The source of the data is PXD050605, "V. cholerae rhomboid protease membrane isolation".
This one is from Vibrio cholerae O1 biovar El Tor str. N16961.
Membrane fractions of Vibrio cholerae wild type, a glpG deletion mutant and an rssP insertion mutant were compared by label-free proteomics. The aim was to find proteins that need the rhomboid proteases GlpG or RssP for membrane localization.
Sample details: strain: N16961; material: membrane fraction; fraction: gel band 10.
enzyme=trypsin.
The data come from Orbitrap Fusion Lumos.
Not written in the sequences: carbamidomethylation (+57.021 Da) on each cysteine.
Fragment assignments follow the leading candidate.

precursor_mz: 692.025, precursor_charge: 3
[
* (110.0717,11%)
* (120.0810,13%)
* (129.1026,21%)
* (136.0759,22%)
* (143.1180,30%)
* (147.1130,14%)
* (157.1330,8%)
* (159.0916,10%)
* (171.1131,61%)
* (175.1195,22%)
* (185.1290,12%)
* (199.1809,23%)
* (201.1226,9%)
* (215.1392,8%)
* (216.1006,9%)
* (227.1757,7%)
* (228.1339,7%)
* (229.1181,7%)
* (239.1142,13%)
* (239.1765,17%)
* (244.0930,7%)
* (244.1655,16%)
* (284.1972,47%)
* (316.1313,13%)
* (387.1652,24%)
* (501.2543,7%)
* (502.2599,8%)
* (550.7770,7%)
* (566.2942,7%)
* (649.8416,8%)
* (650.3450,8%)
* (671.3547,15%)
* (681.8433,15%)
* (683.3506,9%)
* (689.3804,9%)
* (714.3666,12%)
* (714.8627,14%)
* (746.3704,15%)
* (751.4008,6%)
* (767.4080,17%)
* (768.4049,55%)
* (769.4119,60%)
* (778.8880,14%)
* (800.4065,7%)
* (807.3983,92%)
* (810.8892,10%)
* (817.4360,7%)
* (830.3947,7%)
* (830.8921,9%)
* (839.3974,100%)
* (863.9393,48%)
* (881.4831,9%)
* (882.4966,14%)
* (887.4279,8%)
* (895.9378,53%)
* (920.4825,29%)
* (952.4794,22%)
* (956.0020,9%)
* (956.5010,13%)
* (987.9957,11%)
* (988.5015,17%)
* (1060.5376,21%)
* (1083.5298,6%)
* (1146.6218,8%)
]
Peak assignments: y14 2+ at 839.40 | y14-CH4SO 2+ at 807.40 | b2 at 171.11 | y15 2+ at 895.94 | y15-CH4SO 2+ at 863.94 | b3 at 284.20 | a2 at 143.12 | y16-CH4SO 2+ at 920.48 | y16 2+ at 952.48 | imm. Y at 136.08 | y1 at 175.12 | y17 2+ 13C at 988.50 | y11 2+ at 681.84 | y12 2+ at 746.37 | y12-CH4SO 2+ 13C at 714.86 | y13-CH4SO 2+ at 778.89 | y17-CH4SO 2+ 13C at 956.50 | y12-CH4SO 2+ at 714.37 | y17 2+ at 988.00 | imm. H at 110.07 | y13 2+ at 810.89 | y17-CH4SO 2+ at 956.00 | y14-H2O 2+ 13C at 830.89 | y11-CH4SO 2+ 13C at 650.35 | y11-CH4SO 2+ at 649.84 | y15-NH3 2+ at 887.43 | y9 2+ at 550.78 | y14-H2O 2+ at 830.39 | y9-NH3 at 1083.53
Candidates:
1) VALLGEEYVGMRPTM[Oxidation]HVR: favoured
2) VALLGEEYVGM[Oxidation]RPTMHVR: outside chance
Positional isomers that this scan does not fully resolve.
Observed mass: 2073.053 Da